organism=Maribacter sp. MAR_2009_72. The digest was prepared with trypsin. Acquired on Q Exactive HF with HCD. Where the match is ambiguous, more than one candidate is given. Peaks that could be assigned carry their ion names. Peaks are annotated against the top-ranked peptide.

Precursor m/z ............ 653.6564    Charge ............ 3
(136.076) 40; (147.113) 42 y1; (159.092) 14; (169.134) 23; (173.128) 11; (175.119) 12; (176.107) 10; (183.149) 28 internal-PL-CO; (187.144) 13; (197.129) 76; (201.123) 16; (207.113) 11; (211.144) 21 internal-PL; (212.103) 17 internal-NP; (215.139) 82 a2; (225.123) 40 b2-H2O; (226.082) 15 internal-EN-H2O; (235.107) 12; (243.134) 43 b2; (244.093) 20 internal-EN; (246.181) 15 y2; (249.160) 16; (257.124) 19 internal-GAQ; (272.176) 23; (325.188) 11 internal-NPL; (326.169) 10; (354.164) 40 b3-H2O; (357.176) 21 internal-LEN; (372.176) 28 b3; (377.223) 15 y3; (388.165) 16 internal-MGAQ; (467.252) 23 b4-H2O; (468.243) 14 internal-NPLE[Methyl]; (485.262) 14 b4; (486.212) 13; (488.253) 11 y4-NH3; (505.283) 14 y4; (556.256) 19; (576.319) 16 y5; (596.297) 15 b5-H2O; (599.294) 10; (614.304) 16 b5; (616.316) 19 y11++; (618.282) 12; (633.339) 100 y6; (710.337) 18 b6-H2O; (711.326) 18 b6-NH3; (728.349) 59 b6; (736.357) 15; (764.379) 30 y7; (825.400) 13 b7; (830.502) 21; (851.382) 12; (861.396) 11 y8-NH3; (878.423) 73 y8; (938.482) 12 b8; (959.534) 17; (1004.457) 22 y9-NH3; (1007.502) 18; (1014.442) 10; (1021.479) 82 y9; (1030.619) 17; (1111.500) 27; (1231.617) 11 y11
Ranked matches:
  EIELENPLE[Methyl]NMGAQMVK (prob. 0.90)
Mods: methylation on E9 | Error: -0.8 ppm | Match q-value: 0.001 | Protein match: Chaperonin GroEL (groEL, A0ABY0TZC6) | Location: 58-74 | Residues the ladder does not order: E1-I2